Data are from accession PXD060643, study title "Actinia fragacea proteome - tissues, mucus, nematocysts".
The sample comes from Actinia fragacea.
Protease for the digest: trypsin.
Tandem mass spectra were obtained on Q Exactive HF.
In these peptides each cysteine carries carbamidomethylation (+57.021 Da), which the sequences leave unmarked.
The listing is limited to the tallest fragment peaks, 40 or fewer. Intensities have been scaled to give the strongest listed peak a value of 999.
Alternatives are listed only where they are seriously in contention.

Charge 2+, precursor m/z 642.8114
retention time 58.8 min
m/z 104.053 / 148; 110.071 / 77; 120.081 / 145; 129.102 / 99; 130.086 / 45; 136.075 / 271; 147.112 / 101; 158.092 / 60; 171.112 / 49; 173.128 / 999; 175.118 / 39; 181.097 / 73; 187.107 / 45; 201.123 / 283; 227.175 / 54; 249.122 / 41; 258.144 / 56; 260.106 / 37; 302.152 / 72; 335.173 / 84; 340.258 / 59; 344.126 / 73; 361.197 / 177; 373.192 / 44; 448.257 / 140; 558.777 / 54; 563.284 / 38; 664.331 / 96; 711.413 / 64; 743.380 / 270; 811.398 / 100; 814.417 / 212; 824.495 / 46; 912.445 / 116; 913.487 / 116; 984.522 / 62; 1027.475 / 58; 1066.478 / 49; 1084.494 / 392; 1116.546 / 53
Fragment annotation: 147.112 (y1), 335.173 (y3), 448.257 (y4), 563.284 (y5), 664.331 (y6), 811.398 (y7), 912.445 (y8), 1027.475 (y9), 1084.494 (y10), 201.123 (b2), 258.144 (b3), 129.102 (y1-H2O), 130.086 (y1-NH3), 1066.478 (y10-H2O), 173.128 (a2), 171.112 (internal LG), 249.122 (internal TF), 302.152 (internal LGM), 104.053 (imm(M)), 120.081 (imm(F))
Top candidate: SLGDTFTDLGMK [0.99]
Modified residues: none
Precursor mass error: +1.2 ppm
Bonds covered: 9 of 11
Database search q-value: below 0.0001
Source protein: Arfaptin-2-like isoform X1 (LOC116286661, A0A6P8H8K2)
Neutral mass: 1283.608 Da
Residues whose order the peaks leave open: S1-L2, G10-M11